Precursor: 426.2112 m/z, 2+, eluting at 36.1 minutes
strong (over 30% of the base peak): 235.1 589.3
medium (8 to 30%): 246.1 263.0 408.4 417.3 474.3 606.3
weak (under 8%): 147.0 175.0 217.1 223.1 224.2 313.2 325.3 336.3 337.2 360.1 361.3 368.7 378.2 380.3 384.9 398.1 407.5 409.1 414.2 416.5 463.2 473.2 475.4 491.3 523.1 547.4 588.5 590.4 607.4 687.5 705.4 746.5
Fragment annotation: 147.0 = y1 +K; 246.1 = y2 +V; 361.3 = y3 +D; 474.3 = y4 +L; 589.3 = y5 +D; 368.7 = y6++ +F; 263.0 = b2 +DF; 378.2 = b3 +D; 606.3 = b5 +LD; 360.1 = b3-H2O; 235.1 = a2; 417.3 = p-H2O++; 475.4 = y4 iso1; 590.4 = y5 iso1; 607.4 = b5 iso1
First choice: DFDLDVK (almost certain)
Precursor mass error: +0.7 ppm
Share of listed intensity explained: 82%
Neutral mass: 850.408 Da
Residues the ladder does not order: none

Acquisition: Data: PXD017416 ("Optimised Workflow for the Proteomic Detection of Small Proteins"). Taxon: Bacillus subtilis subsp. subtilis str. 168. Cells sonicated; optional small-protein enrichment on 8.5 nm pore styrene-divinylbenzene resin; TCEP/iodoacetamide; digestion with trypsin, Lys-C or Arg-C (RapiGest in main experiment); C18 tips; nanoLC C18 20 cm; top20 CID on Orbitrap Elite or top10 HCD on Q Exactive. Recorded for this sample: strain: 168 trp+; material: cells (intracellular proteins); extract: Lys-C digest; method: LTQ Orbitrap Elite, CID. Proteins were cut into peptides with trypsin. Precursor fragmentation: CID. Fragment masses are of low resolution, good to about 0.5 m/z.